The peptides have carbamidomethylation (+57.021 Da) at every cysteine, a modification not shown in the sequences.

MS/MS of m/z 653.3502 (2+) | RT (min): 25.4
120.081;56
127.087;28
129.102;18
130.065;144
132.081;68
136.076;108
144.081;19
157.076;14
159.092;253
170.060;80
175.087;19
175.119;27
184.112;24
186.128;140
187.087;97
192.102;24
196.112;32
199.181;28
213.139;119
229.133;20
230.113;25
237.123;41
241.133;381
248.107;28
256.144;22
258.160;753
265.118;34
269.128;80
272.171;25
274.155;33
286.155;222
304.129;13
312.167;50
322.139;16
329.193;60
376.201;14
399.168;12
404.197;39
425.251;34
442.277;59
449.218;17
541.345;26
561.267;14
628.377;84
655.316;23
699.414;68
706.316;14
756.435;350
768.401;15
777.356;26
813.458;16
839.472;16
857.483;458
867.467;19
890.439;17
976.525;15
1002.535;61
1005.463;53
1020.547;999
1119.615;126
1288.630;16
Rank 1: WVYTGASVLGPR, 0.99
PTMs: none
Theoretical neutral mass: 1304.6877 Da
Mass error: -1.4 ppm
Share of listed intensity explained: 69%
Cleavages seen: 11 of 11
Species: Homo sapiens
Specificity: one end was not made by the enzyme
Peak identities: 136.076: Imm-Y, 159.092: Imm-W, 175.119: y1, 230.113: TGA internal, 237.123: YT-CO internal, 258.160: a2, 265.118: YT internal, 272.171: y2, 286.155: b2, 304.129: YTG-H2O internal, 312.167: y3-NH3, 322.139: YTG internal, 329.193: y3, 425.251: y4-NH3, 442.277: y4, 449.218: b3, 541.345: y5, 628.377: y6, 699.414: y7, 756.435: y8, 839.472: y9-H2O, 857.483: y9, 1002.535: y10-H2O, 1020.547: y10, 1119.615: y11

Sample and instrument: Sample organism: Homo sapiens. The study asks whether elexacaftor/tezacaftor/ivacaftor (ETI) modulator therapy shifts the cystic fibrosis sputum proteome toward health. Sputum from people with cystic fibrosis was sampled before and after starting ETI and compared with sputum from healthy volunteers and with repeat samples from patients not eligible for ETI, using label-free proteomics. The sample: material: sputum. Protease: trypsin. Mass spectrometer used: Q Exactive HF.